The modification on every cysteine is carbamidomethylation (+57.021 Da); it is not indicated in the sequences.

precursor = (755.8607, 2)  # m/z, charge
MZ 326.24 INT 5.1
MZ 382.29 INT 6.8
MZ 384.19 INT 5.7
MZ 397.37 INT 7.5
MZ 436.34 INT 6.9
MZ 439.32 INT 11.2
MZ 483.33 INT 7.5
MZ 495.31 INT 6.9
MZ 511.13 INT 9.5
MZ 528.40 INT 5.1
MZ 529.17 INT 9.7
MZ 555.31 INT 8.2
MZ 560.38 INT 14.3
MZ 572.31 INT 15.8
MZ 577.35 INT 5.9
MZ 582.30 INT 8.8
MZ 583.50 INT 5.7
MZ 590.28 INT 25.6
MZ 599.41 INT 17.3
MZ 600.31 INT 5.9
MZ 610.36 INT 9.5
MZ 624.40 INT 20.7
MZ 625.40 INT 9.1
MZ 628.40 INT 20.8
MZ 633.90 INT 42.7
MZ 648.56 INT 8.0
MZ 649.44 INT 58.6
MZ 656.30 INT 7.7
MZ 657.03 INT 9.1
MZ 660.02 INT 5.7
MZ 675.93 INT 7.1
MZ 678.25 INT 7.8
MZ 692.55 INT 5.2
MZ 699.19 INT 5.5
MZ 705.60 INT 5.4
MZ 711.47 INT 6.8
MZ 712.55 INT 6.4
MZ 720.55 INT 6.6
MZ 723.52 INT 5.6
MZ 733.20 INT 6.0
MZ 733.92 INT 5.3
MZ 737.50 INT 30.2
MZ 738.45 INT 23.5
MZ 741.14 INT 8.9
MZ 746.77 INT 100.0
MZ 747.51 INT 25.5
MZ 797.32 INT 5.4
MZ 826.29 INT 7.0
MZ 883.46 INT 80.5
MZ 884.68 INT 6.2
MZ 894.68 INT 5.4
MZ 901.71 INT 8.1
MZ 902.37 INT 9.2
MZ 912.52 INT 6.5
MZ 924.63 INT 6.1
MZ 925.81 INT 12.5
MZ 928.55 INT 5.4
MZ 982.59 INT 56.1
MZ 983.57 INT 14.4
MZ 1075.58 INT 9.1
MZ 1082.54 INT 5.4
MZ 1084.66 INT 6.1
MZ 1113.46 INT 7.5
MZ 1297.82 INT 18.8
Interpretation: EDFHVGNLYFNR - 99%
Chemical formula: C69H95N19O20
Backbone bonds with an ion: 6 of 11
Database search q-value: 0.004
Protein: 1-pyrroline-5-carboxylate dehydrogenase (rocA, P39634)
Protein's organism: Bacillus subtilis
Peak labels:
MZ 326.24 INT 5.1 (?)
MZ 382.29 INT 6.8 (?)
MZ 384.19 INT 5.7 (?)
MZ 397.37 INT 7.5 (?)
MZ 436.34 INT 6.9 (y3)
MZ 439.32 INT 11.2 (?)
MZ 483.33 INT 7.5 (?)
MZ 495.31 INT 6.9 (?)
MZ 511.13 INT 9.5 (b4-H2O)
MZ 528.40 INT 5.1 (?)
MZ 529.17 INT 9.7 (b4)
MZ 555.31 INT 8.2 (?)
MZ 560.38 INT 14.3 (y9^2+)
MZ 572.31 INT 15.8 (?)
MZ 577.35 INT 5.9 (?)
MZ 582.30 INT 8.8 (y4-NH3)
MZ 583.50 INT 5.7 (?)
MZ 590.28 INT 25.6 (?)
MZ 599.41 INT 17.3 (y4)
MZ 600.31 INT 5.9 (?)
MZ 610.36 INT 9.5 (b5-H2O)
MZ 624.40 INT 20.7 (?)
MZ 625.40 INT 9.1 (?)
MZ 628.40 INT 20.8 (b5)
MZ 633.90 INT 42.7 (y10^2+)
MZ 648.56 INT 8.0 (?)
MZ 649.44 INT 58.6 (?)
MZ 656.30 INT 7.7 (?)
MZ 657.03 INT 9.1 (?)
MZ 660.02 INT 5.7 (?)
MZ 675.93 INT 7.1 (?)
MZ 678.25 INT 7.8 (?)
MZ 692.55 INT 5.2 (?)
MZ 699.19 INT 5.5 (?)
MZ 705.60 INT 5.4 (?)
MZ 711.47 INT 6.8 (?)
MZ 712.55 INT 6.4 (?)
MZ 720.55 INT 6.6 (?)
MZ 723.52 INT 5.6 (?)
MZ 733.20 INT 6.0 (?)
MZ 733.92 INT 5.3 (?)
MZ 737.50 INT 30.2 (?)
MZ 738.45 INT 23.5 (?)
MZ 741.14 INT 8.9 (?)
MZ 746.77 INT 100.0 (precursor-H2O^2+)
MZ 747.51 INT 25.5 (?)
MZ 797.32 INT 5.4 (?)
MZ 826.29 INT 7.0 (?)
MZ 883.46 INT 80.5 (y7)
MZ 884.68 INT 6.2 (?)
MZ 894.68 INT 5.4 (?)
MZ 901.71 INT 8.1 (?)
MZ 902.37 INT 9.2 (?)
MZ 912.52 INT 6.5 (b8)
MZ 924.63 INT 6.1 (?)
MZ 925.81 INT 12.5 (?)
MZ 928.55 INT 5.4 (?)
MZ 982.59 INT 56.1 (y8)
MZ 983.57 INT 14.4 (y8 13C)
MZ 1075.58 INT 9.1 (b9)
MZ 1082.54 INT 5.4 (?)
MZ 1084.66 INT 6.1 (?)
MZ 1113.46 INT 7.5 (?)
MZ 1297.82 INT 18.8 (?)

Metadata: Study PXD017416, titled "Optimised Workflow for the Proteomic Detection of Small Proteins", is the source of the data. The sample is from Bacillus subtilis subsp. subtilis str. 168. Conditions of this sample: strain: 168 trp+; material: cells; extract: trypsin digest; method: LTQ Orbitrap Elite, CID. Proteins were digested with trypsin. The fragments were produced by CID. Low-resolution MS/MS; allow 0.5 m/z on fragment masses.